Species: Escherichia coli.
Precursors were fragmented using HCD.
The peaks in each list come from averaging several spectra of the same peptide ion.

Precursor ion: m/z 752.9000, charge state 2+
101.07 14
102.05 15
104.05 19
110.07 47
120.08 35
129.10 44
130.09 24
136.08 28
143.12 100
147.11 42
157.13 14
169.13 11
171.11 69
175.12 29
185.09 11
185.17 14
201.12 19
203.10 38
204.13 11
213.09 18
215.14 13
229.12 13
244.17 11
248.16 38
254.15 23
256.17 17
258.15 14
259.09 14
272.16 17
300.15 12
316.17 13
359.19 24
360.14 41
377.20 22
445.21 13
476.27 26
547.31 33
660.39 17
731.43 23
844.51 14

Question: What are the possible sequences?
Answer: AVTEEMLAIAVETK (99%)

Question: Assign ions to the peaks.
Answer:
mz,ion
143.12,a_2
171.11,b_2
129.10,y_1-H2O
147.11,y_1
360.14,TEE internal
248.16,y_2
547.31,y_5
476.27,y_4
359.19,y_3-H2O
130.09,y_1-NH3
254.15,b_3-H2O
731.43,y_7
377.20,y_3
104.05,immonium M
201.12,VT internal
256.17,AIA internal
660.39,y_6
272.16,b_3
102.05,immonium E
259.09,EE internal
844.51,y_8
316.17,MLA internal
445.21,EMLA internal
229.12,VE internal
300.15,AVE internal
244.17,a_3

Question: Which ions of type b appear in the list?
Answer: b2 and b3.

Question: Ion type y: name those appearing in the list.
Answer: y1, y2, y3, y4, y5, y6, y7 and y8.

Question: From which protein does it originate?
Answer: Pyridoxine 5'-phosphate synthase (pdxJ, P0A794), residues 74 to 87.

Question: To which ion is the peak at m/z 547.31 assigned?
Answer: m/z 547.31 corresponds to y_5, i.e. the last 5 residues (AVETK), charge 1+.